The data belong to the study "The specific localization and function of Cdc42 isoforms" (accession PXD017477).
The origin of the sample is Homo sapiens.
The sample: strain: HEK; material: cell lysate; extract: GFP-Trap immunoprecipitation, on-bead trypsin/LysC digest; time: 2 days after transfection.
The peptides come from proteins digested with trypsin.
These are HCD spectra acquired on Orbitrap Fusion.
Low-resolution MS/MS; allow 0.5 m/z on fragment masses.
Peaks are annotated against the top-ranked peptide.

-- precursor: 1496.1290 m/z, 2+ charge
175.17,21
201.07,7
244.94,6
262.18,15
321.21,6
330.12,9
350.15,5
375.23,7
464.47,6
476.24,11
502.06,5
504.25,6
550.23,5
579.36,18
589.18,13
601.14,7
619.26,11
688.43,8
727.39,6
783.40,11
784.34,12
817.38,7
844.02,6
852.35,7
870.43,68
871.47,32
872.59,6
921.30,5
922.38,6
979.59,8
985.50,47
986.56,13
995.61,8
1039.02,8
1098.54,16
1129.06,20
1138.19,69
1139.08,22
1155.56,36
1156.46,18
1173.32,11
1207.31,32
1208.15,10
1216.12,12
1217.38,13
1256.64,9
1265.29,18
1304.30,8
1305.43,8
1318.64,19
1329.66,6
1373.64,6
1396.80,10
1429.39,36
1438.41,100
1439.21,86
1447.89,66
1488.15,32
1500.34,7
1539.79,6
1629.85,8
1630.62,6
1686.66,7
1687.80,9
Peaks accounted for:
| m/z | ion |
|---|---|
| 175.17 | y1 |
| 262.18 | y2 |
| 375.23 | y3 |
| 476.24 | y4 |
| 579.36 | y5 |
| 783.40 | y7 |
| 870.43 | y8 |
| 985.50 | y9 |
| 1098.54 | y10 |
| 1155.56 | y11 |
| 1318.64 | y12 |
| 1629.85 | y15 |
| 1686.66 | y16 |
| 844.02 | y16^2+ |
| 995.61 | y19^2+ |
| 1039.02 | y20^2+ |
| 1138.19 | y22^2+ |
| 1265.29 | y24^2+ |
| 201.07 | b2 |
| 550.23 | b5 |
| 1305.43 | b12 |
| 1207.31 | b23^2+ |
| 852.35 | y8-H2O |
| 1129.06 | y22-H2O^2+ |
| 1216.12 | y24-H3PO4^2+ |
| 330.12 | b3-H2O |
| 619.26 | b6-H3PO4 |
| 817.38 | b8-H3PO4 |
| 871.47 | y8 isotope |
| 986.56 | y9 isotope |
| 1156.46 | y11 isotope |
| 1687.80 | y16 isotope |
Best candidate: LSFDSS[+79.9663]PTSSTDGHSSYGLDSGFCTISR
Probability correct: 50%
Could also be: LSFDSSPTSS[+79.9663]TDGHSSYGLDSGFCTISR (prob. 15%); LSFDSSPTSST[+79.9663]DGHSSYGLDSGFCTISR (prob. 5%); LSFDSSPT[+79.9663]SSTDGHSSYGLDSGFCTISR (prob. 5%)
Too few site-determining ions to place the modification firmly.
Measured neutral mass: 2990.243 Da